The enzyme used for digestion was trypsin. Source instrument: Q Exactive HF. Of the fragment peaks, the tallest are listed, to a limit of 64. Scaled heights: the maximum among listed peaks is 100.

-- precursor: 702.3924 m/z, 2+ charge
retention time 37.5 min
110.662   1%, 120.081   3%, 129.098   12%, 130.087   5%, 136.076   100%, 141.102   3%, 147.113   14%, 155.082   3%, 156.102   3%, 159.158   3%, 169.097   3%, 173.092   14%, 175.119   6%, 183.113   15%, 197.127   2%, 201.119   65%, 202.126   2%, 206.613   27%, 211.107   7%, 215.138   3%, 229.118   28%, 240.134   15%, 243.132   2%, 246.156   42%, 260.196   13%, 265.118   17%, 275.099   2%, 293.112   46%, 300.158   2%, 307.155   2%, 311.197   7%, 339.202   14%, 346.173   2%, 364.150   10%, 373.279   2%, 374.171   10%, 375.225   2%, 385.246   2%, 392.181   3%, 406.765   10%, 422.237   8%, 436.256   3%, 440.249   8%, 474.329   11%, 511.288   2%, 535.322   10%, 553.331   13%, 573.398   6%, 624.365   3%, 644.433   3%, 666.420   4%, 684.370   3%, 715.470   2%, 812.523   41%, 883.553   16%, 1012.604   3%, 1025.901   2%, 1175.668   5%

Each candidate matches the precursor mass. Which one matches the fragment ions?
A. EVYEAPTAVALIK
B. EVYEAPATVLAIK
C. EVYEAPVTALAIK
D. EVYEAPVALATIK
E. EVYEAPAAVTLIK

Candidate E: EVYEAPAAVTLIK. Number of matched b and y ions: 11 for A, 11 for B, 10 for C, 10 for D and 14 for E.

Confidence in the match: confident
Identified fragments: 136.08 (immonium Y); 293.11 (internal YE); 812.52 (y8); 229.12 (b2); 265.12 (internal YE-CO); 883.55 (y9); 240.13 (internal APA); 147.11 (y1); 339.20 (internal PAAV); 553.33 (internal PAAVTL); 260.20 (y2); 474.33 (y4); 406.77 (y8²⁺); 374.17 (b3-H2O); 364.15 (internal YEA); 440.25 (internal PAAVT); 211.11 (b2-H2O); 573.40 (y5); 1175.67 (y11); 130.09 (y1-NH3); 215.14 (internal TL); 392.18 (b3); 1012.60 (y10); 141.10 (internal AP-CO); 644.43 (y6); 169.10 (internal AP); 373.28 (y3); 715.47 (y7); 197.13 (internal TL-H2O); 385.25 (internal AVTL)